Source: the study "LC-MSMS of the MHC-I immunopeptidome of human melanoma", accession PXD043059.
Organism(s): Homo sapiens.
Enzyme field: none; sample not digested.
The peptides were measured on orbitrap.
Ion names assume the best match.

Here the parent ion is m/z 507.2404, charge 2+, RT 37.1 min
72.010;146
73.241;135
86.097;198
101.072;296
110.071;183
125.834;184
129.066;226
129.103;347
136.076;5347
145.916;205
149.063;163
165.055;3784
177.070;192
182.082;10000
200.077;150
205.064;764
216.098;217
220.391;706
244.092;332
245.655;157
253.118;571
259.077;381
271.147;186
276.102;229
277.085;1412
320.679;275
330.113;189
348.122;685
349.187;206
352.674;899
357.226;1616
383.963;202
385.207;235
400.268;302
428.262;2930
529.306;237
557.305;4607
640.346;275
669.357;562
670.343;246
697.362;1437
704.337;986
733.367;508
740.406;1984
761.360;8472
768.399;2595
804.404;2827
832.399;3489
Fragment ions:
imm. L/I: 86.097
int GA-CO: 101.072
int GA: 129.066
imm. Y: 136.076
int M[+15.9949]G-CO: 177.070
y1: 182.082
int M[+15.9949]G: 205.064
y2: 253.118
int EM[+15.9949]-H2O: 259.077
int M[+15.9949]GA: 276.102
int EM[+15.9949]: 277.085
int AEM[+15.9949]-H2O: 330.113
int AEM[+15.9949]: 348.122
b6^2: 352.674
b3: 357.226
a4: 400.268
b4: 428.262
a5: 529.306
b5: 557.305
b6-CH4SO: 640.346
b7-CH4SO: 697.362
b6: 704.337
a7: 733.367
b7: 761.360
b8-CH4SO: 768.399
a8: 804.404
b8: 832.399
Proposed peptide: RSIAEM[+15.9949]GAY
How sure: 99%
Modified residues: oxidation on M6 | Share of listed intensity explained: 83% | Cleavages seen: 6 of 8 | From protein: Eukaryotic translation initiation factor 2 subunit 1 (EIF2S1, P05198)